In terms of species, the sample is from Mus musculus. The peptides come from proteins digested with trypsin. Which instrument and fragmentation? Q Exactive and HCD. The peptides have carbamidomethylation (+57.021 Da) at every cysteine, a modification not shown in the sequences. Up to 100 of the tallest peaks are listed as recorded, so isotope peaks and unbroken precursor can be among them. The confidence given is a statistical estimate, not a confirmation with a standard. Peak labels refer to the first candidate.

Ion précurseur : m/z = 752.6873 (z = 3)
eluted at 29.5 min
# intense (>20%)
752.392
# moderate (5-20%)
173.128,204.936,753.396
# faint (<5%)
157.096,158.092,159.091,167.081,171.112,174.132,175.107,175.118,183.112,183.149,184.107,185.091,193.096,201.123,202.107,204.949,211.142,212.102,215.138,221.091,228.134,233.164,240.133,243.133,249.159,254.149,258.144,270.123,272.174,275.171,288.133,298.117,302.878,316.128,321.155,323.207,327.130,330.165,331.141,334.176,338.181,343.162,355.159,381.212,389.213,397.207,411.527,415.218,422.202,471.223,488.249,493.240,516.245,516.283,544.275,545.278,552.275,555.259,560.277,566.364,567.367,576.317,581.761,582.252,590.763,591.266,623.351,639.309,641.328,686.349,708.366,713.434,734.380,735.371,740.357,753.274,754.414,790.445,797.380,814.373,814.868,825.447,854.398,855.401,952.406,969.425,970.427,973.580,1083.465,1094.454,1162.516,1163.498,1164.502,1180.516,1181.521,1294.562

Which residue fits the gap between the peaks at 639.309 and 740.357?
Gap of 101.048 observed, consistent with residue mass 101.048 for threonine (T).

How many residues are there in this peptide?
The peptide is 20 residues long.

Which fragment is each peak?
y2 = 275.171, y3 = 389.213, y4 = 552.275, y5 = 639.309, y6 = 740.357, y7 = 797.380, y8 = 854.398, y15^2+ = 814.373, b2 = 201.123, b3 = 330.165, b4 = 516.245, b6 = 686.349, y2-NH3 = 258.144, b2-H2O = 183.112, a2 = 173.128, a4 = 488.249, int. DIN = 343.162, imm. W = 159.091, a2 M+1 = 174.132, y15^2+ M+1 = 814.868, y8 M+1 = 855.401

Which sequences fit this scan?
SLEWIGDINPYNGGTSYNQK
P(correct): 0.99
Next best: n/a